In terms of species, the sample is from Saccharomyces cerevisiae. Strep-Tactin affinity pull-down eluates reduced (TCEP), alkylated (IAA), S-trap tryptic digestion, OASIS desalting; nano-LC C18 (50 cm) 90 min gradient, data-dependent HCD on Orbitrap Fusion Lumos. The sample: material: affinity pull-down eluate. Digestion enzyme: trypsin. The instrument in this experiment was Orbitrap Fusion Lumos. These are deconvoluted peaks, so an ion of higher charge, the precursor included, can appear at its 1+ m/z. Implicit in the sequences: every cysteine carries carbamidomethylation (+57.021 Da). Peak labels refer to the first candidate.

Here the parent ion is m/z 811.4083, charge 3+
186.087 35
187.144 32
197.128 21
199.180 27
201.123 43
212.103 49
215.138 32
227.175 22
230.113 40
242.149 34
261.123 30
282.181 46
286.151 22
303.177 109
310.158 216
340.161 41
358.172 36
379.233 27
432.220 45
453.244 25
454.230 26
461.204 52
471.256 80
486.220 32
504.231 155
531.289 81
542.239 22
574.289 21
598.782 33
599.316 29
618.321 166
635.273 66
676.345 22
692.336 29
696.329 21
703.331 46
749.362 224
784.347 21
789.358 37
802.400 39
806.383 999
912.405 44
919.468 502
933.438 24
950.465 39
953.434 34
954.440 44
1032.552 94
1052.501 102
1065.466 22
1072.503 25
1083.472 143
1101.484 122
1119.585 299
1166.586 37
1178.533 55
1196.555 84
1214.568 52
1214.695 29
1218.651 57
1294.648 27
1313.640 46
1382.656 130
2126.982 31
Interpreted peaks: y2 = 303.177, y3 = 432.220, y4 = 531.289, y5 = 618.321, y6 = 749.362, y7 = 806.383, y8 = 919.468, y9 = 1032.552, y10 = 1119.585, y11 = 1218.651, b3 = 230.113, b4 = 358.172, b5 = 471.256, b6 = 599.316, b11 = 1101.484, b12 = 1214.568, b13 = 1313.640, y2-NH3 = 286.151, y7-NH3 = 789.358, b3-H2O = 212.103, b4-H2O = 340.161, b5-H2O = 453.244, b5-NH3 = 454.230, b7-NH3 = 696.329, b11-H2O = 1083.472, b12-H2O = 1196.555, b14-H2O = 1382.656, int(LI-CO) = 199.180, int(SL) = 201.123, int(LI) = 227.175, int(QI) = 242.149
Candidates, best first: {"GATQIQNEDGSLVSLIGMSVEQR": "secure"}
Precursor error: +0.7 ppm
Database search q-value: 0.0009
Organism: Saccharomyces cerevisiae
Neutral mass: 2431.203 Da
Termini: one end was not made by the enzyme